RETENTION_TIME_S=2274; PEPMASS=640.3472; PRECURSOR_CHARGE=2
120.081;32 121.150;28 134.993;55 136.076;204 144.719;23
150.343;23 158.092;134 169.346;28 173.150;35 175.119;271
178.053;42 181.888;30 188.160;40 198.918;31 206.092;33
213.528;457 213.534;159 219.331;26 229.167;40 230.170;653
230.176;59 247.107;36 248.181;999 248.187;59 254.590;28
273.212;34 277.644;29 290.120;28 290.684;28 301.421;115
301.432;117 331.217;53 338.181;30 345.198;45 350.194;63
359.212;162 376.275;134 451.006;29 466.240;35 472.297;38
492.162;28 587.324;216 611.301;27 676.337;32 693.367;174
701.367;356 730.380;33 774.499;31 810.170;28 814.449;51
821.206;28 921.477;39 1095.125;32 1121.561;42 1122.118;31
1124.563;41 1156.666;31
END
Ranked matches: {"[TMT6plex]-ELDNLQYR": "99%"}
Modifications: a TMT 6/10/11-plex tag on the N-terminus; Elemental formula: C53[13C]4H91N14[15N]O18; Mass error: +2.1 ppm; Share of listed intensity explained: 43%; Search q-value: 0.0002
Annotated peaks: 230.170 whole tag, 701.367 b4, 175.119 y1, 587.324 b3, 136.076 imm. Y, 693.367 y5, 359.212 b1, 158.092 y1-NH3, 331.217 a1, 814.449 b5, 921.477 y7, 472.297 b2, 466.240 y3, 676.337 y5-NH3, 338.181 y2

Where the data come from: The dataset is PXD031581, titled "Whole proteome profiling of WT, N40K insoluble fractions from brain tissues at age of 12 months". The sample material stems from Mus musculus. Hippocampus extracted with RIPA; insoluble pellet in 8 M urea/2% SDS, in-gel digestion, TMT labeling, basic pH RP-HPLC into 80 fractions, 2.5 h C18 nanoLC gradient, Q Exactive HF data-dependent MS/MS. Experimental condition: run type: fraction series; material: hippocampus; time: 12 months of age; extract: RIPA-insoluble fraction (8 M urea, 2% SDS); tmt mix: wild type and N40K transgenic; fraction: 30. Protease used: trypsin. For these measurements the instrument was Q Exactive HF and fragmentation was done by HCD.